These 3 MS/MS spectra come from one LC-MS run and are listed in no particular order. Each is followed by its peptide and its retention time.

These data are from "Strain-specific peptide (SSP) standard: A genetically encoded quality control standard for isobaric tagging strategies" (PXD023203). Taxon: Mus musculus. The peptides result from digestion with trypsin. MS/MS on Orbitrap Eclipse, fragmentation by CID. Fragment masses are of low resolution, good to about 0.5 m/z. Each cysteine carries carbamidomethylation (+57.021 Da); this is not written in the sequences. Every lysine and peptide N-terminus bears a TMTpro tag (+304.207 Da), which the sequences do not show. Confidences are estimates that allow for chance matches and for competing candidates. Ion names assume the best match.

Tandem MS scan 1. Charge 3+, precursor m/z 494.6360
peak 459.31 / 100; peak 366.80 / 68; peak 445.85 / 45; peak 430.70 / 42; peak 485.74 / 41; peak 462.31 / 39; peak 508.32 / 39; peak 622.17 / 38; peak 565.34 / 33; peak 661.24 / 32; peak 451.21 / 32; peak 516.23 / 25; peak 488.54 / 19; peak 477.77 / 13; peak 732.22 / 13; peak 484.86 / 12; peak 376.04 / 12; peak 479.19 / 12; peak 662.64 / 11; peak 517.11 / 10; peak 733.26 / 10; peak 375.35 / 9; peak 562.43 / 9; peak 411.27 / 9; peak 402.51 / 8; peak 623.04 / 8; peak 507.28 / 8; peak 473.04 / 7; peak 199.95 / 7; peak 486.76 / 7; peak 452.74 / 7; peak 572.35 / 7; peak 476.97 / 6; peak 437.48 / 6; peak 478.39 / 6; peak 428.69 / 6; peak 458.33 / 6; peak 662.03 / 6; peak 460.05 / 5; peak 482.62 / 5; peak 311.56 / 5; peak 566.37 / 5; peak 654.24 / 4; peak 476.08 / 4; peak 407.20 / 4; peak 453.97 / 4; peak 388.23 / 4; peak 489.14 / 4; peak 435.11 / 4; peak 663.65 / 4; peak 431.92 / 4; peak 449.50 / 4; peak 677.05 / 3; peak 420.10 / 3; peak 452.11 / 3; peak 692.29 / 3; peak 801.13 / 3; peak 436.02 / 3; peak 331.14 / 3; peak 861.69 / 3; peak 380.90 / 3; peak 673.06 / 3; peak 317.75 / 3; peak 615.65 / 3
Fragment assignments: {"451.21": "y1", "508.32": "y2", "565.34": "y3", "622.17": "y4", "376.04": "y5^2", "411.27": "y6^2", "562.43": "b3", "661.24": "b4", "732.22": "b5", "366.80": "b5^2", "430.70": "b6^2", "459.31": "b7^2", "516.23": "b9^2", "507.28": "b9-H2O^2", "435.11": "a2", "488.54": "prec-H2O^3", "452.11": "y1+i", "566.37": "y3+i", "623.04": "y4+i"}
Suggested sequence: GTVVAQGGGK
Probability correct: 0.99
RT (min): 22.9

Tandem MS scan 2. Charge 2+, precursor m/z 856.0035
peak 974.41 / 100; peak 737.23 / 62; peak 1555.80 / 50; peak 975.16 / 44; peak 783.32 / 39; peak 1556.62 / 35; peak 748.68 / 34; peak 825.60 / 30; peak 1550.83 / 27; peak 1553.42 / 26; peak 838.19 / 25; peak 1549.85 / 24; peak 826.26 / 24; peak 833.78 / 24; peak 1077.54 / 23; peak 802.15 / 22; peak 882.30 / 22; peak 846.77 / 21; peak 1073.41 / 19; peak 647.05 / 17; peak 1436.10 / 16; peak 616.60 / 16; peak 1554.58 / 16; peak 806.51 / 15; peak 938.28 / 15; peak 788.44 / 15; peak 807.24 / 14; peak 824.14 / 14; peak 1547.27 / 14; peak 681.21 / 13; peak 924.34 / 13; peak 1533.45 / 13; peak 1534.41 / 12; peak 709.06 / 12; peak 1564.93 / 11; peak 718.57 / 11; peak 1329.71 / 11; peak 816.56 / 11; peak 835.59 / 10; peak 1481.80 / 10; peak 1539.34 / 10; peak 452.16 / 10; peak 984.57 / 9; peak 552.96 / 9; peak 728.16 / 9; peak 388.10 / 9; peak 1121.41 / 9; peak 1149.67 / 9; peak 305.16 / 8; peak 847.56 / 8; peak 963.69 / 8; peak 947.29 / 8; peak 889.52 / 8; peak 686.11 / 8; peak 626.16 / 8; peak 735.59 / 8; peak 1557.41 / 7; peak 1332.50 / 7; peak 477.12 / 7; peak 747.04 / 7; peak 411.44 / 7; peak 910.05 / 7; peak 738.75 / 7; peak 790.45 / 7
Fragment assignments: {"477.12": "y4", "647.05": "y6", "748.68": "y7", "974.41": "y9", "737.23": "b1", "963.69": "b3", "718.57": "b8^2", "816.56": "b2-H2O", "806.51": "a2", "846.77": "prec-H2O^2"}
Suggested sequence: KPETLGSNTR
Probability correct: 0.95
RT (min): 20.3

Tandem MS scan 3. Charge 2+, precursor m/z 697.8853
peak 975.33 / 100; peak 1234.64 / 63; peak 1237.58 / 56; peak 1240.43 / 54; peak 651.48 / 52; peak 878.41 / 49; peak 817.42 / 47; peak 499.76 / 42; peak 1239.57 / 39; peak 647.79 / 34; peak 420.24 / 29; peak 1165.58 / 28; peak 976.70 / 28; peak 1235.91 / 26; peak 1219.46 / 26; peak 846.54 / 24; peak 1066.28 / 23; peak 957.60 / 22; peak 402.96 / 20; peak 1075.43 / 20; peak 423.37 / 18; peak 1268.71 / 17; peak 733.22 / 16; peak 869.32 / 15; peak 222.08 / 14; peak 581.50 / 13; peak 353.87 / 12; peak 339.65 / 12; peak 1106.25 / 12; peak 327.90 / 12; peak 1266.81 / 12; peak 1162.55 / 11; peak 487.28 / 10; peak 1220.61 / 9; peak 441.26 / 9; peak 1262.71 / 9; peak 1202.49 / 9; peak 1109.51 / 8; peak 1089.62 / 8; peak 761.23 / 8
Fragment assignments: {"761.23": "y6", "975.33": "y8", "733.22": "b4", "846.54": "b5", "402.96": "y3-NH3", "1202.49": "b8-H2O", "420.24": "b1 or y3", "957.60": "b6-H2O or y8-H2O"}
Suggested sequence: DLTVLEMNR
Probability correct: 0.99
RT (min): 80.0